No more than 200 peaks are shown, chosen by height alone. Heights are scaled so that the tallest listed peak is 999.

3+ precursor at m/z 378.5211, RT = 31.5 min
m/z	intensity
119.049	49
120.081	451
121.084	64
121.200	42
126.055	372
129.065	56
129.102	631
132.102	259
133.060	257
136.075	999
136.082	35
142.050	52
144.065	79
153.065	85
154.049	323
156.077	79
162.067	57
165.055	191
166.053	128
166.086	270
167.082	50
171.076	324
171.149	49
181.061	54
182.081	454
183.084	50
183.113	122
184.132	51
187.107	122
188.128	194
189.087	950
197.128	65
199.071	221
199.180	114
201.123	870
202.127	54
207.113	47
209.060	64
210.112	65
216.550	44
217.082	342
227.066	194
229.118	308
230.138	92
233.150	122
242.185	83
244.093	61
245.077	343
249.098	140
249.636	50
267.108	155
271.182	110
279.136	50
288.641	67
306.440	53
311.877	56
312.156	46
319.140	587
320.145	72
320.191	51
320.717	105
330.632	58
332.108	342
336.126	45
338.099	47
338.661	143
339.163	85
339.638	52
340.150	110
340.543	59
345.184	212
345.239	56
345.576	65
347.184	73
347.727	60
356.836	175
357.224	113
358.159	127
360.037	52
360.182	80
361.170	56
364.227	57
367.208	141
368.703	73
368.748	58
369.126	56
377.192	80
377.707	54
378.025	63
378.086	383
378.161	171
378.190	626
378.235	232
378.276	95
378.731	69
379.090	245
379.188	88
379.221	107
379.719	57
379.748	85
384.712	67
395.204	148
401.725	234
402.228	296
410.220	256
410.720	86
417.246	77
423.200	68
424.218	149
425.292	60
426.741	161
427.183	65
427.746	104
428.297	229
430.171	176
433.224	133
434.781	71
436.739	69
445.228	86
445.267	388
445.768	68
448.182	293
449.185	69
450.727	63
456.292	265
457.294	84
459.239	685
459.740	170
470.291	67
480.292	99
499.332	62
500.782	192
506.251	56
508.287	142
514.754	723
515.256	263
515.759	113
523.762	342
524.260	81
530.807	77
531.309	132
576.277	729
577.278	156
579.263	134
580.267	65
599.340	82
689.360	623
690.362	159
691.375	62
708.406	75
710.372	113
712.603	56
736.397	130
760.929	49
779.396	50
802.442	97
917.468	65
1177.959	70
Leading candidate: SEDLLKEHY (secure)
Modified residues: none; Molecular formula: C50H76N12O18; Calculated mass: 1132.5401 Da; Precursor error: +1.2 ppm; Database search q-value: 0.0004; Source protein: Nucleoside diphosphate kinase A (NME1, P15531); Protein positions: 44-52; Species: Homo sapiens; Neutral mass: 1132.541 Da; Order not shown by the fragments: none
Marked peaks:
136.075: Imm-Y
189.087: a2
201.123: int. DL-CO
576.277: y4
514.754: y8-H2O++
459.239: y7++
689.360: y5
319.140: y2
182.081: y1
245.077: int. ED
332.108: b3
523.762: y8++
217.082: b2
229.118: int. DL
448.182: y3
515.256: y8-H2O++ M+1
401.725: y6++
199.071: b2-H2O
345.184: y5++
227.066: int. ED-H2O
430.171: y3-H2O
459.740: y7++ M+1
690.362: y5 M+1
577.278: y4 M+1
267.108: int. EH
395.204: int. KEH
508.287: int. LKEH
249.098: int. EH-H2O
358.159: int. EDL
515.759: y8-H2O++ M+2
340.150: int. EDL-H2O
802.442: y6
242.185: int. LK
524.260: y8++ M+1
377.192: int. KEH-H2O
320.145: y2 M+1
449.185: y3 M+1
288.641: y4++
427.183: b4-H2O
917.468: y7
450.727: y7-NH3++
202.127: int. DL-CO M+1
183.084: y1 M+1

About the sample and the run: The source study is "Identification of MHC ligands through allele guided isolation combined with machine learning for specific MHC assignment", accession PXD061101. The biological source of the sample is Homo sapiens. W6/32 immunoprecipitation of MHC class I from CHAPS lysates, TFA elution, split onto C18 Sep-Pak with 5/20/35/50% ACN or sequential elution, C18 desalting; nanoLC (EASY-nLC 1200, C18-AQ, 44 min) on Orbitrap Exploris 480 / Q Exactive, DDA. Conditions of this sample: strain: LP-1; material: cell line MHC class I immunopeptides; extract: sequential acetonitrile elution (mix). There was no protease digestion in this experiment. Precursor fragmentation: HCD.